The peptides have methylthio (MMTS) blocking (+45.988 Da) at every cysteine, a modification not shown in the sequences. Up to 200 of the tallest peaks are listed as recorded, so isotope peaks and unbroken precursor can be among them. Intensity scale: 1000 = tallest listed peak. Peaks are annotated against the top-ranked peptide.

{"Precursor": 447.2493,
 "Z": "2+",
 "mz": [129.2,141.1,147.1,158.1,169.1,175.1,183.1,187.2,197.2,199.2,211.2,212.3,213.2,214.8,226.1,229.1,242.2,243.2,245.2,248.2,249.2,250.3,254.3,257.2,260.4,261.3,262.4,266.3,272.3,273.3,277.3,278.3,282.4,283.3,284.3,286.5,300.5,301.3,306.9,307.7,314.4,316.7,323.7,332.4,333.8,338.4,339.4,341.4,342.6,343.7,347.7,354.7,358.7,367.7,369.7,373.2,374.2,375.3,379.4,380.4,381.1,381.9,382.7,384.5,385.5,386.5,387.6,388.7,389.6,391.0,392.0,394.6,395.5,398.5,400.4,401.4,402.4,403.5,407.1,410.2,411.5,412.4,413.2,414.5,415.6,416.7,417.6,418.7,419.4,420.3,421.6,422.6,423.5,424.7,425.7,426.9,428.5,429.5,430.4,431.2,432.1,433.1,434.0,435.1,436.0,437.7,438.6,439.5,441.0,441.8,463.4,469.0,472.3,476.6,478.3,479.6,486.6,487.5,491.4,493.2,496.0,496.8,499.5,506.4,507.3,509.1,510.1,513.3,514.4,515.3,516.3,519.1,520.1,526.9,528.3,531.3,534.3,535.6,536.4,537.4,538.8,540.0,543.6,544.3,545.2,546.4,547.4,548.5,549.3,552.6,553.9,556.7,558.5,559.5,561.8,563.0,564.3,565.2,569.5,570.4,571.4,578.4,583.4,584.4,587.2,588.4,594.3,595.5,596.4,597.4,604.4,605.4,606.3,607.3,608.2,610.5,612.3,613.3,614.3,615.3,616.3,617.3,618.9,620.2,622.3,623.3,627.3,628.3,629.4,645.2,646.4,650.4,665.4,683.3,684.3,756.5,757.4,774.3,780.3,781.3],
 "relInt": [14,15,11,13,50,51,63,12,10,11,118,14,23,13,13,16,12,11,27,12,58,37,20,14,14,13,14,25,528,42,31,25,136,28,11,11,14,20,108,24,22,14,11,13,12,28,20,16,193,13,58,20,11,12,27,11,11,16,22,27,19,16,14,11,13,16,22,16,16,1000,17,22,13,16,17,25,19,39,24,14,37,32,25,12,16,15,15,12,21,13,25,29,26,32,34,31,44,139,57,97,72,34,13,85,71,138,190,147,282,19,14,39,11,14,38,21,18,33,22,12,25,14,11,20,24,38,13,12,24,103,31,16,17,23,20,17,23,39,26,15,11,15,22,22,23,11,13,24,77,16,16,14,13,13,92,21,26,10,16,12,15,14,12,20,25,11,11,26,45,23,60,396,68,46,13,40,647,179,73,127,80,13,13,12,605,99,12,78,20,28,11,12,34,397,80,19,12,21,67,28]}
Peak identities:
y1 +R: 175.1
y2 +P: 272.3
y3 +E: 401.4
y4 +N: 515.3
y5 +P: 612.3
y5(2+): 306.9
y6 +A: 683.3
y6(2+): 342.6
y7(2+) +P: 391.0
b2 +LP: 211.2
b3 +A: 282.4
b4 +P: 379.4
b6 +NE: 622.3
y6-H2O: 665.4
parent-H2O(2+): 438.6
y4 M+1: 516.3
y5 M+1: 613.3
b6 M+1: 623.3
y6 M+1: 684.3
Ranked matches:
1. LPAPNEPR (strong, 90%)
Mods: none
Formula: C39H64N12O12
Monoisotopic mass: 892.4767 Da
Precursor error: +8.3 ppm
Matched intensity: 45%
Protein: Alpha-1,4 glucan phosphorylase (BEMITA_LOCUS5822, A0A7S5LJY3)
Location: 835-842
Precursor neutral mass: 892.484 Da

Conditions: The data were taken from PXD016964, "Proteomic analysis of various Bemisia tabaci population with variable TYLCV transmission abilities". The specimen is from Bemisia tabaci. Sample conditions: material: whole adult insects; medium: cotton seedlings. enzyme=trypsin. MS/MS acquired on LTQ Orbitrap Velos. Expect fragment mass errors of up to 0.5 m/z.